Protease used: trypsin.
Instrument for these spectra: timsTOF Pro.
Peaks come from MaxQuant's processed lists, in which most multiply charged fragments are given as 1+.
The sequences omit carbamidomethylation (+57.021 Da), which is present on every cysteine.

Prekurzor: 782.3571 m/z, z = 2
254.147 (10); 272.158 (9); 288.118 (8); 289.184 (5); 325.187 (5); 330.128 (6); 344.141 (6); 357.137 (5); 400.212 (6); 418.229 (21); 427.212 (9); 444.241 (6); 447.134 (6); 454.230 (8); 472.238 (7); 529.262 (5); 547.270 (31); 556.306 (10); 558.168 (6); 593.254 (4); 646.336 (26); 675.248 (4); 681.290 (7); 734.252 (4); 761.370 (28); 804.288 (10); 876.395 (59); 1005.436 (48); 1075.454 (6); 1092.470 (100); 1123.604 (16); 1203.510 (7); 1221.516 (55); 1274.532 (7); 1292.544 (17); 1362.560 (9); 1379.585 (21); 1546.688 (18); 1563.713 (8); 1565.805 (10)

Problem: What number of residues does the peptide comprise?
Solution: A total of 15 residues.

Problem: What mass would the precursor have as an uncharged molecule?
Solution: The neutral mass is 1562.700 Da, from (m/z − 1.00728) × 2.

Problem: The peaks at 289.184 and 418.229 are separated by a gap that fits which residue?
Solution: Difference 129.045, in line with glutamate (E) (residue mass 129.043).

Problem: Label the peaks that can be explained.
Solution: 289.184 = y3, 418.229 = y4, 547.270 = y5, 646.336 = y6, 761.370 = y7, 876.395 = y8, 1005.436 = y9, 1092.470 = y10, 1221.516 = y11, 1292.544 = y12, 1379.585 = y13, 272.158 = b3, 472.238 = b5, 400.212 = y4-H2O, 529.262 = y5-H2O, 1075.454 = y10-NH3, 1203.510 = y11-H2O, 1274.532 = y12-H2O, 1362.560 = y13-NH3, 681.290 = y13-H2O 2+, 254.147 = b3-H2O, 325.187 = b4-H2O, 454.230 = b5-H2O, 444.241 = a5, 288.118 = int(SAE), 330.128 = int(DDV), 447.134 = int(SEDD)

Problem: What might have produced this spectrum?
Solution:
1) LASAESEDDVEEAAK - 99%

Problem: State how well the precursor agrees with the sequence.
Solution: The theoretical value, m/z 782.3547, yields a relative error of +3.1 ppm.

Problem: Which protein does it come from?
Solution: Collagen alpha-5(VI) chain (Col6a5, A6H584), residues 141 to 155; the same sequence is also encoded elsewhere (other genes: 1).